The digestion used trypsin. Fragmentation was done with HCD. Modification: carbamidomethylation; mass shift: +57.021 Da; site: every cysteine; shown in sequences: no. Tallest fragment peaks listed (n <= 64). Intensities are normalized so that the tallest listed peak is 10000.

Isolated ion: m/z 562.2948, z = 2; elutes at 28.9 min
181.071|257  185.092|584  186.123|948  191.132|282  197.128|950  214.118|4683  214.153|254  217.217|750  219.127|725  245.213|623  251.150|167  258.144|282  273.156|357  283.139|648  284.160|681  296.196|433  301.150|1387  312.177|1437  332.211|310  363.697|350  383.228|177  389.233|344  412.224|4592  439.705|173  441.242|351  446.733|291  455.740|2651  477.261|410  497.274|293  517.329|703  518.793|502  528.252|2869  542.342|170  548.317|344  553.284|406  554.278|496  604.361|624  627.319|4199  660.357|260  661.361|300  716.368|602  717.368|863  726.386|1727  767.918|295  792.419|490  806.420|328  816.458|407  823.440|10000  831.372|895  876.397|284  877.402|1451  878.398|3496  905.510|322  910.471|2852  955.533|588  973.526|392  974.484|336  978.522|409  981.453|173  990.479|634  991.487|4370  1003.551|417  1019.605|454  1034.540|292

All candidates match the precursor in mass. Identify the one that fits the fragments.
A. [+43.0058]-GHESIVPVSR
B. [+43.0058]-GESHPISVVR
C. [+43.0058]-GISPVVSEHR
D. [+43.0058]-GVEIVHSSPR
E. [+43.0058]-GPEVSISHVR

Choose C, [+43.0058]-GISPVVSEHR.

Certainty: 99%
Ion assignments: {"312.177": "y2", "528.252": "y4", "627.319": "y5", "726.386": "y6", "363.697": "y6 2+", "823.440": "y7", "412.224": "y7 2+", "910.471": "y8", "455.740": "y8 2+", "214.118": "b2", "301.150": "b3", "497.274": "b5", "806.420": "y7-NH3", "446.733": "y8-H2O 2+", "283.139": "b3-H2O", "186.123": "a2", "273.156": "a3", "553.284": "precursor-H2O 2+", "185.092": "internal-SP", "197.128": "internal-PV", "284.160": "internal-SPV", "296.196": "internal-PVV", "383.228": "internal-SPVV"}